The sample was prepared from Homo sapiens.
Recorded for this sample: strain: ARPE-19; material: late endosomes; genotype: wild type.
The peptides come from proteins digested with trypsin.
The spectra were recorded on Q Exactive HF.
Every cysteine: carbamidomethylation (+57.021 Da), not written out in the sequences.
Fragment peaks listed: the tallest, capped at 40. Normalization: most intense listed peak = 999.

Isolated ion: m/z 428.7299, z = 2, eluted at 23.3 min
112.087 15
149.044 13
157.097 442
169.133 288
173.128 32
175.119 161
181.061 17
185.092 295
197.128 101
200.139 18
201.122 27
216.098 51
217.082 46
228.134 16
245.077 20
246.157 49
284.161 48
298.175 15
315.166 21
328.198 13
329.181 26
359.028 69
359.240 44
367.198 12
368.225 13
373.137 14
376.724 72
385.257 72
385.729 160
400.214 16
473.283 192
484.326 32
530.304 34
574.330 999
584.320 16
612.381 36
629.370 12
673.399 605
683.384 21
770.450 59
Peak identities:
immonium R-17: 112.087
y1: 175.119
a2: 217.082
b2: 245.077
y3-17: 368.225
b3: 373.137
y3: 385.257
y4: 484.326
y5: 612.381
Peptide call: DEQVPIR
Conf.: 90%
Calculated monoisotopic mass: 855.4450 Da
Mass error: +0.3 ppm
Intensity explained: 10%
Backbone bonds with an ion: 4 of 6
Protein's organism: Homo sapiens
Neutral mass: 855.445 Da
Residues whose order the peaks leave open: D1-E2, P5-I6
Further peaks fit a co-eluting peptide: SPVTNIAR [z=2] - b2 185.092, y2 246.157, b3 284.161, y3 359.240, y4 473.283, y5 574.330, y6 673.399, y7 770.450